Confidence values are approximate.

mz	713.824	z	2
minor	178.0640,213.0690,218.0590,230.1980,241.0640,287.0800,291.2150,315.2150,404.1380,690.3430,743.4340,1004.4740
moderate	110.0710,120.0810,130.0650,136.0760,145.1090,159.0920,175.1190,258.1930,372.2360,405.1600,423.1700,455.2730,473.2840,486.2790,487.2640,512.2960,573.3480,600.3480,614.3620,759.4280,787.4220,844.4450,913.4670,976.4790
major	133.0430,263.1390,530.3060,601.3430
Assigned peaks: 120.0810 [imm(F)], 133.0430 [imm(C(cam))], 145.1090 [intact tag], 159.0920 [imm(W)], 218.0590 [internal-GC(cam)], 230.1980 [a1], 258.1930 [b1], 263.1390 [y2], 372.2360 [b2], 404.1380 [internal-WGC(cam)], 405.1600 [y3-18], 423.1700 [y3], 455.2730 [b3-18], 473.2840 [b3], 512.2960 [b4-18], 530.3060 [b4], 573.3480 [a5], 601.3430 [b5], 759.4280 [a6], 787.4220 [b6], 844.4450 [b7], 976.4790 [a8], 1004.4740 [b8]
Candidate: (itraq4)-LNTGAWGC(cam)C(cam)PF
Chance of being right: 99%
Formula: C60[13C]3H91N16[15N]O17S2
Explained intensity: 79%
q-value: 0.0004
Peptide ends: one end was not made by the enzyme
Order not fixed by the main ion series: P10-F11

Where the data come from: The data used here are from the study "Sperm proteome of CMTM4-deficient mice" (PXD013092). The sample was taken from Mus musculus. The sample: material: sperm; itraq mix: Cmtm4 knockout and wild type. Proteolysis was carried out with trypsin. Instrument: Q Exactive.